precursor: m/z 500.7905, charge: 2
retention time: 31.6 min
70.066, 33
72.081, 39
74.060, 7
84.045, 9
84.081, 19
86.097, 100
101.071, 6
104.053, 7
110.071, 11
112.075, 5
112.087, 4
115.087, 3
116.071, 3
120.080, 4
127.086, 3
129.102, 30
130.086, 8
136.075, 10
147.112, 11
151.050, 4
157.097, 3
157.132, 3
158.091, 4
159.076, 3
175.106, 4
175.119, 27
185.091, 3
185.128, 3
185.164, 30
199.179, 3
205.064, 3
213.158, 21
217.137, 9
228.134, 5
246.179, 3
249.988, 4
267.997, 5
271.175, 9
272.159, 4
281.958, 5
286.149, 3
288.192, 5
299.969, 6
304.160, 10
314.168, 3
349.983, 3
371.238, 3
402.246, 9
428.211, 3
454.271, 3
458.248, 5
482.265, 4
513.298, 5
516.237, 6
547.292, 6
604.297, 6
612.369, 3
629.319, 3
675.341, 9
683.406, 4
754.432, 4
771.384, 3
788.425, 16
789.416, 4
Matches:
#1 VLLASDVQR, 0.99
Formula: C43H77N13O14; Calculated mass: 999.5713 Da; Intensity explained: 50%; Backbone bonds with an ion: 4 of 8; Species: Nitrospira moscoviensis; Measured neutral mass: 999.566 Da; Order taken from the database: V1-L2, A4-D6, V7-Q8
Labelled peaks: 86.097 -> immonium L/I; 72.081 -> immonium V; 185.164 -> a(2); 175.119 -> y(1); 213.158 -> b(2); 788.425 -> y(7); 675.341 -> y(6); 402.246 -> y(3); 84.045 -> immonium Q-NH3; 101.071 -> immonium Q; 228.134 -> internal VQ; 112.087 -> immonium R-NH3; 158.091 -> y(1)-NH3; 272.159 -> internal LAS; 185.128 -> internal LA; 286.149 -> y(2)-NH3; 157.132 -> internal LA-CO; 159.076 -> internal AS

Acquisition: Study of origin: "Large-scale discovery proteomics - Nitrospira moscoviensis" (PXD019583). Species sampled: Nitrospira moscoviensis. Sample conditions: run type: fraction series; strain: M-1; genome: NZ_CP011801.1; material: cells; medium: NOB mineral salts medium with nitrite; setting: membrane bioreactor, steady state; extract: soluble protein fraction, high pH reversed-phase fractionated; fraction: high pH fraction 3. Digestion: trypsin. Note that the instrument was Q Exactive.